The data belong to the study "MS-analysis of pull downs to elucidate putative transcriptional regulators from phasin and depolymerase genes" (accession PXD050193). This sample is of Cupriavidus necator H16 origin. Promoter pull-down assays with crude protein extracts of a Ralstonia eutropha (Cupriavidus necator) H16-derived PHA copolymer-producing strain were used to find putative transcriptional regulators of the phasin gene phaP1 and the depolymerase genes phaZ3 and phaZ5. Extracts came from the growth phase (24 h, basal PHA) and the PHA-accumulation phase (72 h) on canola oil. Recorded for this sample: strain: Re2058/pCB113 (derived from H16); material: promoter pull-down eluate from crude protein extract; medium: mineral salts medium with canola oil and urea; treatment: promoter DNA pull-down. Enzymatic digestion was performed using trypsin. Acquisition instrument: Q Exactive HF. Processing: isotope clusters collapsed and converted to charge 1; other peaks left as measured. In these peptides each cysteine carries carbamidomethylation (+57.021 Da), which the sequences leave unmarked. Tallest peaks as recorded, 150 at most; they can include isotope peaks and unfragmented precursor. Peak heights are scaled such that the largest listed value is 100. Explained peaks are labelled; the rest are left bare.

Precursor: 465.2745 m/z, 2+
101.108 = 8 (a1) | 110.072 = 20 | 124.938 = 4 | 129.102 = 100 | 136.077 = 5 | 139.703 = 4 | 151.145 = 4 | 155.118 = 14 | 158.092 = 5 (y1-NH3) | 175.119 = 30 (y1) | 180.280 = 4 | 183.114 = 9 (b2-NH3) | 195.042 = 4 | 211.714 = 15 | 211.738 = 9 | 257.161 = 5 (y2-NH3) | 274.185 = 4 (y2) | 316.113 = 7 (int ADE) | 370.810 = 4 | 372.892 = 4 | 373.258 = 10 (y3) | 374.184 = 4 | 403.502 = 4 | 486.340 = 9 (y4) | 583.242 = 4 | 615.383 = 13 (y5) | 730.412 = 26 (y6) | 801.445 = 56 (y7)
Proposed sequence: KADEIVVR (confidence 0.99)
Theoretical neutral mass: 928.5342 Da; Mass error: +0.3 ppm; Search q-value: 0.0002; Organism: Cupriavidus necator; Order taken from the database: none